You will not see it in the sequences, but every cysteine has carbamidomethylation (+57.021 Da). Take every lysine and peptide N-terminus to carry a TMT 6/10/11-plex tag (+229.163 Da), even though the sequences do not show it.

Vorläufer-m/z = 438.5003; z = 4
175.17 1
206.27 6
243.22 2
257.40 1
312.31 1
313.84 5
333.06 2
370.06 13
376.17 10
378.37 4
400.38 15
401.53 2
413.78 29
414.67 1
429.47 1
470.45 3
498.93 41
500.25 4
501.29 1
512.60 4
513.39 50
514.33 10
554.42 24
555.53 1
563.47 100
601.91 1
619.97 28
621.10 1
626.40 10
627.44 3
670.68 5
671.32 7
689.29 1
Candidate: GLLIEGIHYDVHR, firm
Modified residues: only the fixed ones
Formula: C77[13C]4H128N21[15N]O21
Precursor error: -0.5 ppm
Bonds covered: 6 of 12
Protein match: Profilin (PAPYR_8254, A0ABQ8UGI4)
Location: 60-72
Taxon: Paratrimastix pyriformis
Order not shown by the fragments: G1-L2, I7-D10, V11-R13
Fragment ions: y3++ 206.27 | y9-H2O+++ 370.06 | y9+++ 376.17 | b2 400.38 | b2 iso1 401.53 | y6++ or y10+++ 413.78 | y7++ 470.45 | y8++ 498.93 | b3 513.39 | b3 iso1 514.33 | y9-H2O++ 554.42 | y9++ 563.47 | y10++ 619.97 | b4 626.40 | b4 iso1 627.44

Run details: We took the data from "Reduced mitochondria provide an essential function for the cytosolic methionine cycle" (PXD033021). Species: Paratrimastix pyriformis. Proteins were digested with trypsin. Recorded with CID fragmentation (instrument: Orbitrap Fusion). Low-resolution MS/MS; allow 0.5 m/z on fragment masses.